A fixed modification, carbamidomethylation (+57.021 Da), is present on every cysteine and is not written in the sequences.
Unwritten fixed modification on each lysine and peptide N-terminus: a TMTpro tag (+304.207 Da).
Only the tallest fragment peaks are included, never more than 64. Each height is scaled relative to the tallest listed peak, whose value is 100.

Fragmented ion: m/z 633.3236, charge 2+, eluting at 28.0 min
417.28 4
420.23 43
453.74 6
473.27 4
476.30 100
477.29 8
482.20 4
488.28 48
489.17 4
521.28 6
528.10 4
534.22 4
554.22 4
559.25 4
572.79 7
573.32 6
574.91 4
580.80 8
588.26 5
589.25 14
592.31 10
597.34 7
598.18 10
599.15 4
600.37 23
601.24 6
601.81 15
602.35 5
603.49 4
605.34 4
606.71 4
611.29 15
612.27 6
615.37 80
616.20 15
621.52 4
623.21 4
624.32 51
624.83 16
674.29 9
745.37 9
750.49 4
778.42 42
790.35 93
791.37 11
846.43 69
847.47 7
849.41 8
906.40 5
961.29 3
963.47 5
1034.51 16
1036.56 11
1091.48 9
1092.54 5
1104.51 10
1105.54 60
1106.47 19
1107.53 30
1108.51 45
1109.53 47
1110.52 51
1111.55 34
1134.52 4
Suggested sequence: DTAGEAGGAGR
Match confidence: 99%
Elemental formula: C44[13C]7H85N15[15N]2O20
Calculated mass: 1264.6332 Da
Mass error: -0.5 ppm
Share of listed intensity explained: 32%
Bond coverage: 9 of 10
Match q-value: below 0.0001
Source protein: Ribulose-5-phosphate 4-epimerase-related epimerase and aldolase (KY5_1763c, A0A291Q4W4)
Position in protein: 11-21
Protein's organism: Streptomyces formicae
Measured neutral mass: 1264.633 Da
Residues whose order the peaks leave open: G4-E5
Ions assigned:
m/z 417.28: y(5)
m/z 420.23: b(1)
m/z 488.28: y(6)
m/z 489.17: y(6) M+1
m/z 521.28: b(2)
m/z 592.31: b(3)
m/z 600.37: y(7)-NH3
m/z 601.24: y(7)-NH3 M+1
m/z 624.32: prec-H2O(2+)
m/z 674.29: y(8)
m/z 745.37: y(9)
m/z 778.42: b(5)
m/z 846.43: y(10)
m/z 847.47: y(10) M+1
m/z 849.41: b(6)
m/z 906.40: b(7)
m/z 963.47: b(8)
m/z 1034.51: b(9)
m/z 1091.48: b(10)
m/z 1092.54: b(10) M+1

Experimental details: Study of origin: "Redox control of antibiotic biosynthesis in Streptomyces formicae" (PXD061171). This one is from Streptomyces formicae. Experimental condition: material: whole-cell biomass; medium: SFM agar; time: 5 days growth. The proteins were cleaved with trypsin. Recorded with CID fragmentation (instrument: Orbitrap Eclipse). Fragment tolerance: 0.5 m/z.